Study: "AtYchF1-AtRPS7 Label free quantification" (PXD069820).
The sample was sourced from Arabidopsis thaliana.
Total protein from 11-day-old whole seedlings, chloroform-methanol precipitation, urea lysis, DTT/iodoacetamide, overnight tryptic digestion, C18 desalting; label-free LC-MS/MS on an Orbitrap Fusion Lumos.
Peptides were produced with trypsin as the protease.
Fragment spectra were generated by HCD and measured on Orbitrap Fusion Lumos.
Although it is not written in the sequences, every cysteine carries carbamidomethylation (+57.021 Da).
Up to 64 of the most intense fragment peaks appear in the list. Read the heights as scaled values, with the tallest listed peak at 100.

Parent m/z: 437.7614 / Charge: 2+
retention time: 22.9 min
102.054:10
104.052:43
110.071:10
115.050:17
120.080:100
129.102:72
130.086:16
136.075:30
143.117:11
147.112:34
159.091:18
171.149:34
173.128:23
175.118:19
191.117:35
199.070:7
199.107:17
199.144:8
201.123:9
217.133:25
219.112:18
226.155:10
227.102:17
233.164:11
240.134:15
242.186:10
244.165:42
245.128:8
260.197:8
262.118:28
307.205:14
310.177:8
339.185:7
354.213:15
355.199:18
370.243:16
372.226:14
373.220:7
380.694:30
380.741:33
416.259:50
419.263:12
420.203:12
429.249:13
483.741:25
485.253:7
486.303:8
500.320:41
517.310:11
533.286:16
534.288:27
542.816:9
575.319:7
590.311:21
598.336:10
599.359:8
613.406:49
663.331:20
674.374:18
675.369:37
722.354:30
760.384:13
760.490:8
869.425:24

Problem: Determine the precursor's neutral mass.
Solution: The calculation (m/z − 1.00728) × 2 returns 873.508 Da.

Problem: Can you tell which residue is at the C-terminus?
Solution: Residue: lysine (K).

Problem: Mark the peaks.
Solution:
  147.11 y1
  244.17 y2
  372.23 y3
  500.32 y4
  613.41 y5
  307.21 y5^2+
  380.74 y6^2+
  115.05 b1
  262.12 b2
  129.10 y1-H2O
  130.09 y1-NH3
  226.16 y2-H2O
  354.21 y3-H2O
  355.20 y3-NH3
  429.25 p-NH3^2+
  370.24 int LKQ
  517.31 int FLKQ
  120.08 Imm-F

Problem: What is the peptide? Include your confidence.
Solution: [+43.0058]-AFLKQPK
Posterior probability: 90%

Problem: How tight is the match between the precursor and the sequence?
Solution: The calculated m/z equals 437.7609; accordingly, the error equals +1.2 ppm.

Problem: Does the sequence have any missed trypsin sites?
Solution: 1, on the C-terminal side of K4.